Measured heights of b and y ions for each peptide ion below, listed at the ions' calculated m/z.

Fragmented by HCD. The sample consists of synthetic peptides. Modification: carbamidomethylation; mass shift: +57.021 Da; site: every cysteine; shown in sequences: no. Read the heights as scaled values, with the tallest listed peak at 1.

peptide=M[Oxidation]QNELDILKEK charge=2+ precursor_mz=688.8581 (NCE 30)
147.113=0.38 [y1],
276.101=0.66 [b2],
276.155=0.50 [y2],
390.144=0.20 [b3],
404.250=0.54 [y3],
517.334=0.37 [y4],
519.187=0.34 [b4],
551.311=0.05 [y9(2+)],
630.419=0.46 [y5],
745.445=0.40 [y6],
747.298=0.25 [b6],
858.529=0.52 [y7],
860.382=0.07 [b7],
987.572=0.39 [y8],
1101.615=1.00 [y9],
1230.604=0.06 [b10]

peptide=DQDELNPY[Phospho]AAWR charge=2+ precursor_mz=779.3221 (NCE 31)
175.119=0.14 [y1],
244.093=0.22 [b2],
359.120=0.18 [b3],
422.181=0.04 [y6(2+)],
432.235=0.03 [y3],
488.162=0.16 [b4],
503.272=0.05 [y4],
601.246=0.02 [b5],
843.355=1.00 [y6],
957.398=0.57 [y7],
1070.482=0.21 [y8],
1199.525=0.03 [y9],
1314.551=0.11 [y10]

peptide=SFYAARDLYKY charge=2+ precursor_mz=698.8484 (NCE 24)
182.081=0.06 [y1],
235.108=0.15 [b2],
310.176=0.32 [y2],
398.171=0.11 [b3],
462.732=0.01 [b8(2+)],
469.208=0.03 [b4],
473.239=0.07 [y3],
500.267=0.03 [y8(2+)],
544.264=0.07 [b9(2+)],
581.798=0.19 [y9(2+)],
586.324=0.08 [y4],
608.311=0.19 [b10(2+)],
655.332=0.04 [y10(2+)],
696.346=0.03 [b6],
701.350=0.02 [y5],
811.373=0.14 [b7],
857.452=0.03 [y6],
924.457=0.25 [b8],
928.489=0.07 [y7],
999.526=0.12 [y8],
1087.521=1.00 [b9],
1162.589=0.12 [y9],
1215.616=0.06 [b10]

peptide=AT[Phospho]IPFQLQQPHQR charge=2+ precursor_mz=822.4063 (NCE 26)
175.119=0.05 [y1],
303.178=0.03 [y2],
517.778=0.02 [y8(2+)],
537.289=0.30 [y4],
591.312=0.02 [y9(2+)],
639.839=1.00 [y10(2+)],
665.348=0.14 [y5],
696.381=0.14 [y11(2+)],
793.406=0.14 [y6],
906.490=0.13 [y7],
1034.549=0.08 [y8],
1181.617=0.05 [y9],
1278.670=0.27 [y10]

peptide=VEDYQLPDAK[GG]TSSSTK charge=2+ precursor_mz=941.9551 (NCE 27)
229.118=0.04 [b2],
335.193=0.01 [y3],
344.145=0.10 [b3],
422.225=0.01 [y4],
507.209=0.04 [b4],
509.257=0.03 [y5],
568.283=0.05 [y10(2+)],
610.304=0.06 [y6],
624.825=0.02 [y11(2+)],
635.267=0.12 [b5],
731.346=0.03 [b12(2+)],
748.351=0.14 [b6],
770.386=0.02 [y13(2+)],
827.900=0.03 [y14(2+)],
852.442=0.03 [y7],
892.421=0.01 [y15(2+)],
923.479=0.07 [y8],
1038.506=0.04 [y9],
1135.559=1.00 [y10],
1248.643=0.22 [y11],
1376.702=0.05 [y12],
1654.792=0.01 [y14]

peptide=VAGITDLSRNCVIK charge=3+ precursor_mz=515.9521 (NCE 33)
147.113=0.20 [y1],
171.113=0.30 [b2],
228.134=0.09 [b3],
260.197=0.16 [y2],
341.218=0.01 [b4],
359.265=0.01 [y3],
495.282=0.12 [y8(2+)],
519.296=0.01 [y4],
552.795=0.04 [y9(2+)],
603.319=0.34 [y10(2+)],
633.339=0.02 [y5],
659.861=0.07 [y11(2+)],
688.372=1.00 [y12(2+)],
723.890=0.75 [y13(2+)],
789.440=0.02 [y6],
876.472=0.06 [y7],
989.556=0.04 [y8],
1104.583=0.05 [y9],
1187.584=0.08 [b11],
1205.631=0.07 [y10]

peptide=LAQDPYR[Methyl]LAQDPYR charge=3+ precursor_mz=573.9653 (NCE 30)
175.119=0.04 [y1],
185.128=0.15 [b2],
313.187=0.03 [b3],
428.214=0.03 [b4],
435.235=0.52 [y3],
550.262=0.04 [y4],
598.315=0.03 [y9(2+)],
646.841=1.00 [y10(2+)],
678.321=0.06 [y5],
704.354=0.36 [y11(2+)],
749.358=0.03 [y6],
768.384=0.57 [y12(2+)],
803.902=0.45 [y13(2+)],
858.447=0.15 [b7]

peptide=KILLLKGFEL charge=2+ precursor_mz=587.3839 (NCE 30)
132.102=0.29 [y1],
242.186=0.48 [b2],
261.145=0.06 [y2],
355.270=0.23 [b3],
457.315=0.02 [b8(2+)],
468.354=0.23 [b4],
521.837=0.17 [b9(2+)],
581.438=0.23 [b5],
593.329=0.46 [y5],
706.413=0.44 [y6],
709.533=0.06 [b6],
766.555=0.02 [b7],
819.497=0.40 [y7],
913.623=0.06 [b8],
932.582=1.00 [y8],
1042.666=0.04 [b9],
1045.666=0.27 [y9]